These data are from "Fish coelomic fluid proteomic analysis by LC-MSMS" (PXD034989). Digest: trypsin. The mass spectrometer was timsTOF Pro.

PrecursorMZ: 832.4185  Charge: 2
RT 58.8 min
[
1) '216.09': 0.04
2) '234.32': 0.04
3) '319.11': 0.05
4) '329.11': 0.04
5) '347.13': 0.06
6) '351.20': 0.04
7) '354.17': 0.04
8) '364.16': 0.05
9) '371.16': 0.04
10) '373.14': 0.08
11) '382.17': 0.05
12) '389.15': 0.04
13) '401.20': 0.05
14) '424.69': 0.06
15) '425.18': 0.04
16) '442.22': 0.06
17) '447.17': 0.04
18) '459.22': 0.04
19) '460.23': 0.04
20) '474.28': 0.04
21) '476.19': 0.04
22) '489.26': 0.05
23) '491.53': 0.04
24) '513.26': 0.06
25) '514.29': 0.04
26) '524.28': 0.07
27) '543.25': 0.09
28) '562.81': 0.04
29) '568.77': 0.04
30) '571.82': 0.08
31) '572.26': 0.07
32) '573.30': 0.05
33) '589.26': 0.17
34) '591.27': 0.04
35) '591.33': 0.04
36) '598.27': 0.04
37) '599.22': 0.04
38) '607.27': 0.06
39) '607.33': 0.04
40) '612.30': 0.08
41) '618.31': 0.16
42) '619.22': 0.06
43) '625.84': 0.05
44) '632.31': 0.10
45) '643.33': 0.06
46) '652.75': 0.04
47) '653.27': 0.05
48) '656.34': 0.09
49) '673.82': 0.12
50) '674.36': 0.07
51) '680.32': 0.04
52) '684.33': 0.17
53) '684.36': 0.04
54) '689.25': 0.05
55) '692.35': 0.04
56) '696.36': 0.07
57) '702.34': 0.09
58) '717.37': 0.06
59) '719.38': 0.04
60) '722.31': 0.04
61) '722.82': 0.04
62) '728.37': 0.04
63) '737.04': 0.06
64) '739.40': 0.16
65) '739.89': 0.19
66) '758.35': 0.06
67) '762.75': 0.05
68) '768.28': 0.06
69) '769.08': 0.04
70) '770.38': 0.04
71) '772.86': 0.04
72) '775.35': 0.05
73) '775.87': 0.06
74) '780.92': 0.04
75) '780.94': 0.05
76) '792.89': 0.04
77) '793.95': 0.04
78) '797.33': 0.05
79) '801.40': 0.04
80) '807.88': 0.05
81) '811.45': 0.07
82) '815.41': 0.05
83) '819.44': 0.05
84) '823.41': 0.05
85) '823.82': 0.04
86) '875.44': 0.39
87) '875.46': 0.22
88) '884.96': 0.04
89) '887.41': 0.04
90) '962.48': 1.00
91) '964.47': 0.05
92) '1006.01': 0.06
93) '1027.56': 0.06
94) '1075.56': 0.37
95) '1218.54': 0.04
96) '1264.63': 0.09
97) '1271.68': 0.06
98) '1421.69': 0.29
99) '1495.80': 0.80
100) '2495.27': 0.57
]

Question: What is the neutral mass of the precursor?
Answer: 1662.822 Da, i.e. (m/z − 1.00728) × 2.

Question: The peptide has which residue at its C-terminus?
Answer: That is lysine (K).

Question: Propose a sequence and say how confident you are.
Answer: LEGTGMISGTVEDNLK (almost certain)

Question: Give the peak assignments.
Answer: 962.48 is y9; 875.44 is y8; 1075.56 is y10; 1421.69 is y14; 589.26 is b6; 684.33 is b7-H2O; 618.31 is y5; 673.82 is y13-H2O 2+; 632.31 is y12 2+; 702.34 is b7; 775.87 is y15 2+; 717.37 is y6; 489.26 is y4; 823.41 is p-H2O 2+; 401.20 is b4; 801.40 is y7-NH3

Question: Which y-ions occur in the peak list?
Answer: y4, y5, y6, y8, y9, y10, y12, y14 and y15.

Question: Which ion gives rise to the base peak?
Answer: m/z 962.48 is y9: the last 9 residues (SGTVEDNLK), charge 1+.